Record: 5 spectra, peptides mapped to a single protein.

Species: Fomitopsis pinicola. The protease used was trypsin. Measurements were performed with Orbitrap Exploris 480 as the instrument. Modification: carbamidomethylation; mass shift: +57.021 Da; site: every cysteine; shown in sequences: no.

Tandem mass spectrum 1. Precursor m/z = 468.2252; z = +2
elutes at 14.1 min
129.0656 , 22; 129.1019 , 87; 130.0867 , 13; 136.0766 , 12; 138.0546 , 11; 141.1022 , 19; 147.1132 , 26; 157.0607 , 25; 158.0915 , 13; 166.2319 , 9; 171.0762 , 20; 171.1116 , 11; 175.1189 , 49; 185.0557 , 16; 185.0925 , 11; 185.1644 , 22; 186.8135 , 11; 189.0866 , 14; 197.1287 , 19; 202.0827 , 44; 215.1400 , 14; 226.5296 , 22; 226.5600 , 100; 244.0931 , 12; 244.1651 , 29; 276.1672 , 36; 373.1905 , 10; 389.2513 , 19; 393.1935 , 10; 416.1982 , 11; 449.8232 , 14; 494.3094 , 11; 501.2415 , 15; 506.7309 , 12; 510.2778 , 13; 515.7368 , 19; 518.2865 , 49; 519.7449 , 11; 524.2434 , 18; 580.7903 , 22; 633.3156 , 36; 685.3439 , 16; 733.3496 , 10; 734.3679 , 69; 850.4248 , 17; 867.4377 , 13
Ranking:
- SNTDELTR [0.99]
Explained peaks: y_6 at 734.37; y_4 at 518.29; y_1 at 175.12; b_2 at 202.08; y_2 at 276.17; y_5 at 633.32; y_3 at 389.25; b_2-NH3 at 185.06; y_1-NH3 at 158.09; y_7-NH3^2+ at 416.20

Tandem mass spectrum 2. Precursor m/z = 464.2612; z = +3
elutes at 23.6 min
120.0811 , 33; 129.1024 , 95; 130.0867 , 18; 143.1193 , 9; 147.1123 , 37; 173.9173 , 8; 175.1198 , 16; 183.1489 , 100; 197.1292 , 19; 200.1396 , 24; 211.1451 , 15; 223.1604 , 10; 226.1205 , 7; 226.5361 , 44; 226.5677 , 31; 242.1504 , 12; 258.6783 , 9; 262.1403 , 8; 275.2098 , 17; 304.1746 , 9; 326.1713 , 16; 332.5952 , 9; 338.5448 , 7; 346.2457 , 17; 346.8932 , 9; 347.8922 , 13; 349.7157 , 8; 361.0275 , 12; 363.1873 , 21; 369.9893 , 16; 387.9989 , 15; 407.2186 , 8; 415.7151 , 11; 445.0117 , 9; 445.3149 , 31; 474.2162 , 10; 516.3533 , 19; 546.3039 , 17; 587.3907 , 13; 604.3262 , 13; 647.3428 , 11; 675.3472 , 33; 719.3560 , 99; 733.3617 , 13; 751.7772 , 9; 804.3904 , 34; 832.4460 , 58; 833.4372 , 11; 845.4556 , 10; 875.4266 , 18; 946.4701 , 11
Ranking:
- FRLEEEAAVAKK [0.99]
Explained peaks: y_1-H2O at 129.10; y_1 at 147.11; b_6 at 804.39; b_5 at 675.35; imm. F at 120.08; y_4 at 445.31; y_5 at 516.35; b_7 at 875.43; y_1-NH3 at 130.09; b_4 at 546.30; y_3 at 346.25; y_2 at 275.21; y_6 at 587.39; int(AAV) at 242.15; b_8 at 946.47; y_4^2+ at 223.16; y_5^2+ at 258.68; b_2 at 304.17; y_7-H2O^2+ at 349.72
Further peaks fit a co-eluting peptide: PIDLQTDK (2+), giving b_2 at 211.15; y_2 at 262.14; b_3 at 326.17; y_3 at 363.19; y_6 at 719.36; y_7 at 832.45

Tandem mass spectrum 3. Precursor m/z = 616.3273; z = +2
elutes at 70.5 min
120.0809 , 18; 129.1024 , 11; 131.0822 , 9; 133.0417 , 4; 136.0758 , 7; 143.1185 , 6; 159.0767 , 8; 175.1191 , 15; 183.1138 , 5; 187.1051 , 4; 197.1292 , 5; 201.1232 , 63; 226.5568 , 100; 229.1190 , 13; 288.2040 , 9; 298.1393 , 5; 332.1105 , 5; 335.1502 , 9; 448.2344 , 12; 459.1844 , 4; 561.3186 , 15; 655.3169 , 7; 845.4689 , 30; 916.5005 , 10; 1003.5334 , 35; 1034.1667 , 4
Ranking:
- DISAGNLLLCR [0.99]
Explained peaks: a_2 at 201.12; y_9 at 1003.53; y_7 at 845.47; y_1 at 175.12; y_4 at 561.32; b_2 at 229.12; y_3 at 448.23; y_8 at 916.50; y_2 at 335.15; int(SA-CO) at 131.08; int(SA) at 159.08; b_3-H2O at 298.14; imm. C(cam) at 133.04

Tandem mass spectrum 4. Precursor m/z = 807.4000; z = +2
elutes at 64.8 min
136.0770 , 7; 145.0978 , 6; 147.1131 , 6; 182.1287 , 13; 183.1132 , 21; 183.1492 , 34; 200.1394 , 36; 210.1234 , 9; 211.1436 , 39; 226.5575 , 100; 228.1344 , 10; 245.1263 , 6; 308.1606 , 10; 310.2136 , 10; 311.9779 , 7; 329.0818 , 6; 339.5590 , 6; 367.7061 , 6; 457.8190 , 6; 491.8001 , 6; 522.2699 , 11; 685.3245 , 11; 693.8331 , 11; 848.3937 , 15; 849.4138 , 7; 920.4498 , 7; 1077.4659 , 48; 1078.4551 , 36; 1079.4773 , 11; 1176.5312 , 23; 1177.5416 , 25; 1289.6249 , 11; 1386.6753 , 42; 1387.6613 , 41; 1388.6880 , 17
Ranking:
- QVPLVGGDYYPSYR [0.99]
Explained peaks: y_9 at 1077.47; y_12 at 1386.68; a_2 at 200.14; y_10 isotope at 1177.54; y_10 at 1176.53; y_6 at 848.39; y_11 at 1289.62; y_4 at 522.27; y_5 at 685.32; y_12^2+ at 693.83; b_3-NH3 at 308.16; int(VPL) at 310.21; b_2 at 228.13; b_2-H2O at 210.12; imm. Y at 136.08

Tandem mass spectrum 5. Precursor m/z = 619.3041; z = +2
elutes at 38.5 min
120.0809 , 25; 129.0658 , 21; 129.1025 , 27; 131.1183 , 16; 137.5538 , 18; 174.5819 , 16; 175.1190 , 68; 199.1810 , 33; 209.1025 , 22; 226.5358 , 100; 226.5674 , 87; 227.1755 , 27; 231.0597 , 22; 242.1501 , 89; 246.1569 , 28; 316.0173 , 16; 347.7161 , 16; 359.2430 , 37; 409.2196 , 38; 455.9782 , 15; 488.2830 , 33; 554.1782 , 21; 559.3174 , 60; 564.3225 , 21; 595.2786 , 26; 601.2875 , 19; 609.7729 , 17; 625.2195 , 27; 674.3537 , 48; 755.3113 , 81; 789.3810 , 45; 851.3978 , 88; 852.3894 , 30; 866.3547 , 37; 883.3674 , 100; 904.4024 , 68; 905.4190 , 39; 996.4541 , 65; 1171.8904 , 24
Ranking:
- GAILQCADYAR [0.99]
Explained peaks: y_7 at 883.37; b_3 at 242.15; y_6 at 755.31; y_1 at 175.12; y_8 at 996.45; y_3 at 409.22; y_7-NH3 at 866.35; y_2 at 246.16; y_5 at 595.28; b_2 at 129.07
Further peaks fit a co-eluting peptide: LLAHEGDDVDDDAELAR (3+), giving b_2 at 227.18; y_3 at 359.24; y_4 at 488.28; y_5 at 559.32; y_8 at 904.40

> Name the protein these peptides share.
Protein kinase domain-containing protein (FOMPIDRAFT_86274, S8EUX0, Fomitopsis schrenkii).

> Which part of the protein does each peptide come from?
SNTDELTR (77-84), GAILQCADYAR (211-221), QVPLVGGDYYPSYR (330-343), FRLEEEAAVAKK (418-429), DISAGNLLLCR (536-546).

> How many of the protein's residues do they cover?
56 of 817 amino acid residues (7%).